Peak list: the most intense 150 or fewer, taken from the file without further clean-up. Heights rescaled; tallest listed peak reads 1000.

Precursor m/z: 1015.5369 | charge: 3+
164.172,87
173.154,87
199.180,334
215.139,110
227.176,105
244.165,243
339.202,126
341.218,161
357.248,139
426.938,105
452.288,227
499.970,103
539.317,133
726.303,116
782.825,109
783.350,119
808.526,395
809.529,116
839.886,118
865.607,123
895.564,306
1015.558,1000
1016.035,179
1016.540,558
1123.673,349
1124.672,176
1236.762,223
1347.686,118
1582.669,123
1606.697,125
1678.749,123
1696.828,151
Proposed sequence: LINLDSC[+57.0215]IDHSYYTLIDLSPVAAILPK [0.90]
Chemical formula: C139H222N32O42S; Calculated mass: 3043.5940 Da; Matched intensity: 50%; Bond coverage: 8 of 26; From protein: Bis(5'-adenosyl)-triphosphatase ENPP4 (ENPP4, Q9Y6X5); Species: Homo sapiens; Order not shown by the fragments: L4-L15, D17-L18, P20-I24, P26-K27
Marked peaks:
808.526,y8
1123.673,y11
199.180,a2
895.564,y9
244.165,y2
452.288,internal PVAAI
1236.762,y12
1124.672,y11 isotope
341.218,b3
357.248,y3
339.202,internal PVAA
1678.749,b14-NH3
839.886,b14-NH3++
809.529,y8 isotope
215.139,internal TL
227.176,b2

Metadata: organism=Homo sapiens. Sample details: material: retinal pigment epithelium, organelle-enriched fraction; clinical group: early AMD (Minnesota Grading System stage 2). The digestion used trypsin. The instrument used was Orbitrap Fusion Lumos.